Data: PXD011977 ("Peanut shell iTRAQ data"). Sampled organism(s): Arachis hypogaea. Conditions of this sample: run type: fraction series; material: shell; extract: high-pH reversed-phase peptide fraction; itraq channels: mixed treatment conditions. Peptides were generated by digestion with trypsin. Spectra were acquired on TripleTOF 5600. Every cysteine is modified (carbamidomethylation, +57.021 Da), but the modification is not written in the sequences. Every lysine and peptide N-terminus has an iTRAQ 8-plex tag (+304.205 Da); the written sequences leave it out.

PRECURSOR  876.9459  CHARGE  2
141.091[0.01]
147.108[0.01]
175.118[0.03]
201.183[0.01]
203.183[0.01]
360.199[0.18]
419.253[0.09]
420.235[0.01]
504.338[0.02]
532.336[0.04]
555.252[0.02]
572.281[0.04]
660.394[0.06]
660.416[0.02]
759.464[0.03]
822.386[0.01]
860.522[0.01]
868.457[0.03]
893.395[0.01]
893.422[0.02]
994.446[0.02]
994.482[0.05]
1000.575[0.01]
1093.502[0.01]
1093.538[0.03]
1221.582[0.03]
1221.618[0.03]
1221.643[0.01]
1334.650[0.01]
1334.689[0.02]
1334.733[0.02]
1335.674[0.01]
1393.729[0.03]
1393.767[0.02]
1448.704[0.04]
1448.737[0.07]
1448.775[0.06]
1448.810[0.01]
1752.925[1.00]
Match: NLQVTASYPDGQR (confidence 0.99)
Modifications: only the fixed ones
Formula: C68[13C]7H121N22[15N]O25
Matched intensity: 79%
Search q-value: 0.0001
From protein: Mannose/glucose-binding lectin (lec, Q43374)
Protein's organism: Arachis hypogaea
Measured neutral mass: 1751.877 Da
Order not fixed by the main ion series: S7-Y8, P9-D10, G11-Q12
Annotation: 175.118 = y1 | 360.199 = y3 | 572.281 = y5 | 822.386 = y7 | 893.422 = y8 | 994.446 = y9 | 1093.538 = y10 | 1221.582 = y11 | 1334.689 = y12 | 419.253 = b1 | 532.336 = b2 | 660.394 = b3 | 759.464 = b4 | 860.522 = b5 | 1393.729 = b10 | 555.252 = y5-NH3 | 1000.575 = b7-H2O | 504.338 = a2 | 868.457 = precursor-NH3(2+) | 1752.925 = precursor